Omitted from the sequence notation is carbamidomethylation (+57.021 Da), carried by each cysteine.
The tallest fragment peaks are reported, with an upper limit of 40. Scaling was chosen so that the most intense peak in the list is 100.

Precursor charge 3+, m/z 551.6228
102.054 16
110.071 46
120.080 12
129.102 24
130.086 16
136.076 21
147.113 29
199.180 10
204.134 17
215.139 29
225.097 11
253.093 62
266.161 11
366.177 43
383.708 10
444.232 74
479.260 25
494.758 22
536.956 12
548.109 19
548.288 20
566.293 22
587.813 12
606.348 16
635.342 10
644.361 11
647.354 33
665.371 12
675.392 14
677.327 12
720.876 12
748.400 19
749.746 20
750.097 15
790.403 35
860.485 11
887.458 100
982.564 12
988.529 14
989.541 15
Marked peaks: {"y1 +K": 147.113, "y2 +G": 204.134, "y7": 790.403, "y8 +P": 887.458, "y8 2+": 444.232, "y9 2+ +T": 494.758, "y11 2+ +SV": 587.813, "b2 +DH": 253.093, "b3 +L": 366.177, "b4 +I": 479.260, "b5 +S": 566.293, "b6 +V": 665.371, "b7 2+ +T": 383.708, "y1-H2O": 129.102, "y1-NH3": 130.086, "y12-H2O 2+": 635.342, "b5-H2O": 548.288, "b6-H2O": 647.354, "b7-H2O": 748.400, "a2": 225.097, "H immonium": 110.071}
Peptide call: DHLISVTPDSIRDGK
Chance of being right: 99%
Lower-ranked matches: none close
Mods: none | Molecular formula: C70H117N21O25 | Monoisotopic mass: 1651.8529 Da | Matched intensity: 70% | Bonds covered: 9 of 14 | Source protein: Inter-alpha-trypsin inhibitor heavy chain H5 (ITIH5, Q86UX2) | Residues: 345-359 | Residues whose order the peaks leave open: D1-H2, D9-D13

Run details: Sample origin: Homo sapiens. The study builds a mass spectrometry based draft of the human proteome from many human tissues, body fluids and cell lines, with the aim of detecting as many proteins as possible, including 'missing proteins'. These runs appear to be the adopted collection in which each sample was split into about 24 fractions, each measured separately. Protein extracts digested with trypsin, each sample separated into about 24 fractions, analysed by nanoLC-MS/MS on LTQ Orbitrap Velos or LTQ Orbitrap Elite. Cleavage enzyme: trypsin. Fragment ions were generated by HCD.